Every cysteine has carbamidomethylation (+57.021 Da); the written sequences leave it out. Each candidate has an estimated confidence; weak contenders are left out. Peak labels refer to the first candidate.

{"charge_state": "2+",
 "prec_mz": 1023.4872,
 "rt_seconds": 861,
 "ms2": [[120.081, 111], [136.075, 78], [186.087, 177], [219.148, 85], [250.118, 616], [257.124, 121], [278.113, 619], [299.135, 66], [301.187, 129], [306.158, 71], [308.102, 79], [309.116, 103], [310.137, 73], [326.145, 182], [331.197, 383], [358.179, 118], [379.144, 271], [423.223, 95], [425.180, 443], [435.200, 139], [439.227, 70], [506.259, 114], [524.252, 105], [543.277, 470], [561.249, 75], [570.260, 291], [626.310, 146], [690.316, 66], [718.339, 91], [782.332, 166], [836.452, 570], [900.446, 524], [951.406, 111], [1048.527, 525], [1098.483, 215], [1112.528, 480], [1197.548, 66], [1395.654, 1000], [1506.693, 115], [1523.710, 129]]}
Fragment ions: 331.197 y3, 543.277 y5, 690.316 y6, 900.446 y8, 1112.528 y10, 186.087 b2, 257.124 b3, 626.310 y6-CH4SO, 836.452 y8-CH4SO, 1048.527 y10-CH4SO, 326.145 b4-H2O, 439.227 b5-H2O, 310.137 PDP internal, 358.179 PLM[+15.9949] internal, 379.144 CFA internal, 423.223 PDPL internal, 570.260 PDPLM[+15.9949] internal, 120.081 imm F
Best match: ANASICFAVPDPLM[+15.9949]PDPSK (probable)
Modifications: oxidation on M14
Formula: C89H140N22O29S2
Error: +0.0 ppm
Explained intensity: 50%
Bonds covered: 7 of 18
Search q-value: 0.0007
Neutral mass: 2044.960 Da
Residues whose order the peaks leave open: A1-N2, S4-V9, P10-D11, P12-L13, P15-D16, P17-K19

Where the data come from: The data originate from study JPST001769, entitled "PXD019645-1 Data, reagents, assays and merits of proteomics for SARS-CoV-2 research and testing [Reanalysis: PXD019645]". Proteolysis was carried out with trypsin. Instrument = Orbitrap Fusion Lumos.